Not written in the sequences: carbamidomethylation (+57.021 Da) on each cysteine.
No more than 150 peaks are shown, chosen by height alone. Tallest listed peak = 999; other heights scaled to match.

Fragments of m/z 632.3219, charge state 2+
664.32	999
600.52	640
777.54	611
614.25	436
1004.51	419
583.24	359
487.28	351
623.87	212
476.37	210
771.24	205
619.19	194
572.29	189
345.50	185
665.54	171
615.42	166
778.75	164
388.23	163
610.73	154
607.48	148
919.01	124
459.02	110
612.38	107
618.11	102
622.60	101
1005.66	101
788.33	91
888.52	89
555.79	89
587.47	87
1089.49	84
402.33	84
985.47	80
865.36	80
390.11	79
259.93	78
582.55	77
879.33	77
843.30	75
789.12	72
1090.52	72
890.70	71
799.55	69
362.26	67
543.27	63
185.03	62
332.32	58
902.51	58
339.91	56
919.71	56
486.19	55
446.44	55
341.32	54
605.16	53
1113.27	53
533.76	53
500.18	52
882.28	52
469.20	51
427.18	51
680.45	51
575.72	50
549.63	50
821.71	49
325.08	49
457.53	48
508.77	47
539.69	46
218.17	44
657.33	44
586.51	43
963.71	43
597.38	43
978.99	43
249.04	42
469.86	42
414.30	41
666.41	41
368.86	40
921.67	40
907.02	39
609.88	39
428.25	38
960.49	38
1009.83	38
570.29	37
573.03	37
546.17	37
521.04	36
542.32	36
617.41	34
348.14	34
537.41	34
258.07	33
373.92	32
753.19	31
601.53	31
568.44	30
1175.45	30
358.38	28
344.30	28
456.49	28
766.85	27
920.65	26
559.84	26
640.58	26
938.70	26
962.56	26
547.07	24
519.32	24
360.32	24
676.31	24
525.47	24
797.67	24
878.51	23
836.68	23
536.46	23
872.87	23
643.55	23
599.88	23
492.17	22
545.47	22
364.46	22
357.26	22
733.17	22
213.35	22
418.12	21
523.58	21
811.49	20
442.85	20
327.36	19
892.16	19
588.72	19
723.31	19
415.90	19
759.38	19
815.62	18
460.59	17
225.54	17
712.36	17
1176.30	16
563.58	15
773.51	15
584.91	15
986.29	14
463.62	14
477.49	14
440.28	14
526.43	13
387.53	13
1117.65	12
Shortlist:
- VCNLIGMMGLR (prob. 0.99)
Modifications: only the fixed ones | Elemental formula: C52H94N16O14S3 | Matched intensity: 38% | Bond coverage: 8 of 10 | Stretches of unproven order: N3-L4, G9-L10
Fragment assignments:
- 345.50: y3
- 357.26: b3-NH3
- 476.37: y4
- 477.49: y4 iso1
- 487.28: b4
- 583.24: y10++
- 600.52: b5
- 601.53: b5 iso1
- 607.48: y5
- 664.32: y6
- 777.54: y7
- 788.33: b7
- 902.51: b8-NH3
- 1004.51: y9
- 1005.66: y9 iso1
- 1089.49: b10
- 1090.52: b10 iso1

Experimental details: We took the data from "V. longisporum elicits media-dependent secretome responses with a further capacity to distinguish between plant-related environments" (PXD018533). Sample origin: Verticillium longisporum. Sample conditions: strain: Vl43; material: culture supernatant (exoproteome); medium: simulated xylem medium; time: 4 days in test medium after 4 days pre-culture. Proteins were digested with trypsin. Note that the data were acquired on LTQ Orbitrap Velos with CID fragmentation. Fragment masses are of low resolution, good to about 0.5 m/z.